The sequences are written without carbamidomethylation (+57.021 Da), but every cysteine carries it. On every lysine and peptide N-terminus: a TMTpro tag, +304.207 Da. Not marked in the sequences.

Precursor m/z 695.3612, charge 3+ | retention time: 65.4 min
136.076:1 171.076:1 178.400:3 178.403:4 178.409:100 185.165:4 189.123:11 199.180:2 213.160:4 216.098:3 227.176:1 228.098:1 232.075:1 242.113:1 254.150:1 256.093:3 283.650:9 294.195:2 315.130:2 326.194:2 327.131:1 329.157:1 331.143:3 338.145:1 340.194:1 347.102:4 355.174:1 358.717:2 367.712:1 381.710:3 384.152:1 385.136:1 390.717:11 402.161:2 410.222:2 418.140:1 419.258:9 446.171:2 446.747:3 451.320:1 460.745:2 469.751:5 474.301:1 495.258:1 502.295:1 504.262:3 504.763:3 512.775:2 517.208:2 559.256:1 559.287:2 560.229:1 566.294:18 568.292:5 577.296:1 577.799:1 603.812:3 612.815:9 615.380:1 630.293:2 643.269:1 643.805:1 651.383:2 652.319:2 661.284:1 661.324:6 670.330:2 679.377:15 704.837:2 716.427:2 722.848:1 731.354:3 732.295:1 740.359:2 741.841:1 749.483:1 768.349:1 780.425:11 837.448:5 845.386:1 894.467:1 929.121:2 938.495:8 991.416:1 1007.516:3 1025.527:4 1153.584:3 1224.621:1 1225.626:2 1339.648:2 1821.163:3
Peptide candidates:
1) NM[Oxidation]ITGTSQADCAVLIVA	99%
PTMs: oxidation on M2; Molecular formula: C81[13C]7H151N21[15N]2O30S2; Monoisotopic mass: 2083.0614 Da; Error: +0.2 ppm; Matched intensity: 30%; Bonds covered: 11 of 16; Precursor neutral mass: 2083.062 Da; Order not shown by the fragments: C11-I15, V16-A17
Labelled peaks: 566.294: b2, 679.377: b3, 189.123: y2, 780.425: b4, 419.258: b1, 938.495: b6, 837.448: b5, 1025.527: b7, 347.102: internal-ADC, 331.143: internal-CAV, 1153.584: b8, 1007.516: b7-H2O, 1339.648: b10, 651.383: a3, 716.427: b4-CH4SO, 402.161: internal-SQAD, 446.171: internal-DCAV, 315.130: internal-QAD, 418.140: internal-ADCA, 1224.621: b9, 502.295: b2-CH4SO, 615.380: b3-CH4SO

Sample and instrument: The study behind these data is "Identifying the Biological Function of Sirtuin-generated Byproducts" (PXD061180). The material is from Homo sapiens. The sample: strain: HCT116; material: cell lysate; extract: soluble fraction after 48-58 °C heat gradient; multiplexed treatments: water control, O-acetyl-ADP-ribose, ADP-ribose, nicotinamide, NAD, AMP (1 mM each). The sample was digested using trypsin. Acquisition: HCD on Orbitrap Fusion Lumos.